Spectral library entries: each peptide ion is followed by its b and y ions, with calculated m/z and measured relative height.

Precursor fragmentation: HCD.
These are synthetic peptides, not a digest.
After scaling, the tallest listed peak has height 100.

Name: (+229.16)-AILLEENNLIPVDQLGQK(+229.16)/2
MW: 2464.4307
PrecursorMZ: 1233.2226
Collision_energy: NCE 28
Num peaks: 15
376.276 11 y1
414.291 11 b2
527.375 11 b3
561.356 11 y3
640.460 11 b4
769.502 11 b5
802.498 17 y5
898.545 11 b6
917.525 11 y6
1012.588 6 b7
1113.646 100 y8
1126.631 11 b8
1226.731 17 y9
1239.715 28 b9
1352.799 67 b10

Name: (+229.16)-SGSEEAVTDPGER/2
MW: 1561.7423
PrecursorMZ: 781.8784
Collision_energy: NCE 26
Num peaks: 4
175.119 2 y1
458.236 100 y4
889.446 2 b7
1105.521 71 b9

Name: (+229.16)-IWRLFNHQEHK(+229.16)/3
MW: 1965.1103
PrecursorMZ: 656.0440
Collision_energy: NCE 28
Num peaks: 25
257.171 11 y2(2+)
343.221 4 b3(2+)
343.254 24 b1
376.276 100 y1
385.722 9 y4(2+)
454.251 11 y5(2+)
513.335 72 y2
529.334 7 b2
530.319 13 b6(2+)
598.848 35 b7(2+)
642.377 70 y3
662.877 39 b8(2+)
685.435 7 b3
727.399 46 b9(2+)
770.436 24 y4
795.928 30 b10(2+)
812.439 24 y10(2+)
907.495 17 y5
945.587 9 b5
1021.538 7 y6
1059.630 20 b6
1196.689 13 b7
1281.690 4 y8
1453.790 17 b9
1590.849 11 b10

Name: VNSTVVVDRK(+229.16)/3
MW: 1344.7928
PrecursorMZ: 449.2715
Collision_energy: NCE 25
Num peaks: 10
214.119 15 b2
266.692 5 y2(2+)
301.151 3 b3
373.740 3 y4(2+)
376.276 5 y1
423.274 16 y5(2+)
472.808 29 y6(2+)
523.332 22 y7(2+)
566.848 100 y8(2+)
623.869 67 y9(2+)

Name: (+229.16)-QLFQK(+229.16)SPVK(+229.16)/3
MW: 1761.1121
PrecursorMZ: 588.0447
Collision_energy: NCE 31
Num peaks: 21
120.081 1 imm F
286.702 4 y3(2+)
358.229 54 b1
376.276 40 y1
471.313 33 b2
475.344 5 y2
508.847 21 y5(2+)
552.352 61 b5(2+)
572.397 80 y3
572.876 27 y6(2+)
595.869 100 b6(2+)
618.381 17 b3
646.411 54 y7(2+)
659.429 43 y4
693.929 28 b8(2+)
702.953 88 y8(2+)
746.440 14 b4
1016.687 3 y5
1103.698 2 b5
1144.745 1 y6
1190.730 3 b6

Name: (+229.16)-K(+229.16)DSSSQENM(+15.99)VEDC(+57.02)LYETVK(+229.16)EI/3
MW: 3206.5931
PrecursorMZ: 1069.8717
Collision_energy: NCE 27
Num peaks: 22
351.731 41 b2(2+)
546.308 14 b6(2+)
610.830 34 b7(2+)
618.402 59 y3
667.851 34 b8(2+)
717.471 27 y4
741.369 68 b9(2+)
790.903 100 b10(2+)
818.518 56 y5
855.424 85 b11(2+)
912.938 95 b12(2+)
947.561 70 y6
992.953 48 b13(2+)
1049.495 94 b14(2+)
1110.624 88 y7
1131.027 47 b15(2+)
1195.548 47 b16(2+)
1223.708 26 y8
1246.072 20 b17(2+)
1383.739 27 y9
1498.766 28 y10
1627.809 19 y11

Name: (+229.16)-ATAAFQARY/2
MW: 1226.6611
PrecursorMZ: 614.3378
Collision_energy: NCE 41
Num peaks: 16
182.081 4 y1
301.207 15 b1
338.182 4 y2
402.255 15 b2
409.219 5 y3
473.292 41 b3
523.801 4 b8(2+)
537.278 5 y4
544.329 100 b4
684.346 4 y5
691.398 37 b5
755.383 5 y6
819.456 16 b6
826.421 8 y7
890.493 9 b7
927.468 11 y8

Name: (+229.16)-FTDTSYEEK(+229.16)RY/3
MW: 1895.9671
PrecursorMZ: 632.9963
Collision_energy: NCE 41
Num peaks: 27
182.081 4 y1
338.182 10 y2
348.224 33 y3(2+)
377.239 35 b1
412.745 15 y4(2+)
477.266 6 y5(2+)
478.286 20 b2
558.798 5 y6(2+)
593.313 100 b3
602.314 5 y7(2+)
652.838 41 y8(2+)
694.361 27 b4
695.440 4 y3
710.351 4 y9(2+)
760.875 11 y10(2+)
780.403 12 b9(2+)
781.393 42 b5
824.483 3 y4
944.456 10 b6
953.525 7 y5
1073.499 10 b7
1116.589 2 y6
1202.542 8 b8
1203.621 9 y7
1304.668 6 y8
1419.695 9 y9
1520.743 3 y10

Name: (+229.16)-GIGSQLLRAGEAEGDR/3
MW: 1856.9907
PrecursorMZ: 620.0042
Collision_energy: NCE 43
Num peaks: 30
175.119 100 y1
274.127 1 y5(2+)
287.192 16 b1
290.146 3 y2
347.167 38 y3
400.276 12 b2
457.297 16 b3
476.210 5 y4
480.728 2 y9(2+)
527.832 10 b8(2+)
537.270 2 y10(2+)
544.329 21 b4
547.247 22 y5
563.351 1 b9(2+)
591.861 2 b10(2+)
593.812 2 y11(2+)
656.383 26 b11(2+)
657.842 1 y12(2+)
672.388 50 b5
676.290 5 y6
691.901 8 b12(2+)
701.358 2 y13(2+)
729.868 6 y14(2+)
733.311 19 y7
756.423 8 b13(2+)
784.933 3 b14(2+)
785.472 23 b6
804.348 27 y8
842.447 14 b15(2+)
898.556 5 b7

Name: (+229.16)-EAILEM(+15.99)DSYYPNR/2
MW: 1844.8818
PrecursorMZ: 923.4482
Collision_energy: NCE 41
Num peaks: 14
175.119 56 y1
289.162 3 y2
359.213 78 b1
386.215 33 y3
430.250 100 b2
543.334 79 b3
549.278 12 y4
656.418 46 b4
712.341 12 y5
785.461 32 b5
799.373 81 y6
914.400 10 y7
1047.523 2 b7
1134.555 1 b8